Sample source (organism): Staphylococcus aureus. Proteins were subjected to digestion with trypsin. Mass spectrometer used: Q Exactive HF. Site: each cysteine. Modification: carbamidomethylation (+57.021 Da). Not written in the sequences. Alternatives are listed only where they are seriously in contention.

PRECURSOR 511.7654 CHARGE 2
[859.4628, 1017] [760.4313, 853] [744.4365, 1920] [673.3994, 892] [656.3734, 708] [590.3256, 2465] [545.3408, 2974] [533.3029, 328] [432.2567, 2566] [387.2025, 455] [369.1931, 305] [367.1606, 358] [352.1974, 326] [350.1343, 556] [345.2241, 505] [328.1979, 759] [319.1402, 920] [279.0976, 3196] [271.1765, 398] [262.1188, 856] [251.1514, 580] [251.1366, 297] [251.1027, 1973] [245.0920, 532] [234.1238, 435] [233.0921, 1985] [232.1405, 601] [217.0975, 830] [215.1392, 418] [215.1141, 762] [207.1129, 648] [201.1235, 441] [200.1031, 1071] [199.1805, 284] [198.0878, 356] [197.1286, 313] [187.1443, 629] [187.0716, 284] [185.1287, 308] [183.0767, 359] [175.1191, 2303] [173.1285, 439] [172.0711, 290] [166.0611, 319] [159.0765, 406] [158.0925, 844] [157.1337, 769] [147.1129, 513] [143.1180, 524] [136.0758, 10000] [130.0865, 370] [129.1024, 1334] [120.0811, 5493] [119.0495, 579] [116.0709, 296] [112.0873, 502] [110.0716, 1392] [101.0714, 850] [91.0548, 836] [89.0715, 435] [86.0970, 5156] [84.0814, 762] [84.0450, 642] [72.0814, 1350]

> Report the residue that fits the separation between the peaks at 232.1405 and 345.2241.
Difference 113.0836, in line with leucine or isoleucine (L/I) (residue mass 113.0841).

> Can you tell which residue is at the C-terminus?
Arginine, i.e. R.

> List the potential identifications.
YDAQLSLGR
Probability: 99%

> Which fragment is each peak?
84.0450 [Imm-Q-NH3] | 86.0970 [Imm-L/I] | 101.0714 [Imm-Q] | 112.0873 [Imm-R-NH3] | 136.0758 [Imm-Y] | 158.0925 [y1-NH3+] | 159.0765 [DA-CO internal] | 173.1285 [LS-CO internal] | 175.1191 [y1+] | 187.0716 [DA internal] | 200.1031 [AQ internal] | 201.1235 [LS internal] | 215.1141 [y2-NH3+] | 232.1405 [y2+] | 251.1027 [a2+] | 279.0976 [b2+] | 328.1979 [y3-NH3+] | 345.2241 [y3+] | 350.1343 [b3+] | 432.2567 [y4+] | 545.3408 [y5+] | 656.3734 [y6-NH3+] | 673.3994 [y6+] | 744.4365 [y7+] | 859.4628 [y8+]

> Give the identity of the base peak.
m/z 136.0758 is labelled Imm-Y, which refers to the immonium ion of tyrosine.

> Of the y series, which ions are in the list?
y1, y2, y3, y4, y5, y6, y7 and y8.